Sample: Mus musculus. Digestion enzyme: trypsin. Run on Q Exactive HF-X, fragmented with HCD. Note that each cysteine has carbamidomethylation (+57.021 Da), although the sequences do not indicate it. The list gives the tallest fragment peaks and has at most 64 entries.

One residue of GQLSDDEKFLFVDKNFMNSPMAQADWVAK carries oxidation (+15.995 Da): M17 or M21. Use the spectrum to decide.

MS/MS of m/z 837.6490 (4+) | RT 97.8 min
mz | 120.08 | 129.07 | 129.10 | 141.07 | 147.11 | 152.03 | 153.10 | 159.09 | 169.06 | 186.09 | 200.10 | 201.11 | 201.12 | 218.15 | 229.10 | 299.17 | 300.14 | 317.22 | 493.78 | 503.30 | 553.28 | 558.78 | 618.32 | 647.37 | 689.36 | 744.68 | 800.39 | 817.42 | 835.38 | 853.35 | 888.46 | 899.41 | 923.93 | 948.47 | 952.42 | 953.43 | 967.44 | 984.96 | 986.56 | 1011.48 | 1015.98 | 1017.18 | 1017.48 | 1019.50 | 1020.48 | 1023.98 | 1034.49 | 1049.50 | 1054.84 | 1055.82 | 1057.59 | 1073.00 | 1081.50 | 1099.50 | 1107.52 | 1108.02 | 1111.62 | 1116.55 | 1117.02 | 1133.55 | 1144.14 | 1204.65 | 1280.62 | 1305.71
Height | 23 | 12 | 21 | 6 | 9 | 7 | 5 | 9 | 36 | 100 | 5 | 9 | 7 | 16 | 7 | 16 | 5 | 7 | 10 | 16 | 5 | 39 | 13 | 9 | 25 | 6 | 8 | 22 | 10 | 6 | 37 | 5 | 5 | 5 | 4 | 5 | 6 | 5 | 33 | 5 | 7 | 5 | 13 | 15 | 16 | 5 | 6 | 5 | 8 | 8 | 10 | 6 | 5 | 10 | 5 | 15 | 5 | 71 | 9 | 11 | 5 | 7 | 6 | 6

The site turns out to be M17: GQLSDDEKFLFVDKNFM[+15.9949]NSPMAQADWVAK. Take y(10)++ at 558.78, y(9) at 1019.50 and y(10) at 1116.55: this evidence fits M17 and not M21.

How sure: very high, 99%
Assignments:
- 147.11: y(1)
- 218.15: y(2)
- 317.22: y(3)
- 503.30: y(4)
- 618.32: y(5)
- 689.36: y(6)
- 817.42: y(7)
- 888.46: y(8)
- 1019.50: y(9)
- 1116.55: y(10)
- 558.78: y(10)++
- 984.96: y(17)++
- 1034.49: y(18)++
- 1108.02: y(19)++
- 1054.84: y(27)+++
- 186.09: b(2)
- 299.17: b(3)
- 1133.55: b(10)
- 1280.62: b(11)
- 1015.98: b(17)++
- 1073.00: b(18)++
- 744.68: b(19)+++
- 129.10: y(1)-H2O
- 201.12: y(2)-NH3
- 800.39: y(7)-NH3
- 1099.50: y(19)-NH3++
- 169.06: b(2)-NH3
- 200.10: internal-AQ
- 300.14: internal-PMA
- 120.08: imm. F
- 159.09: imm. W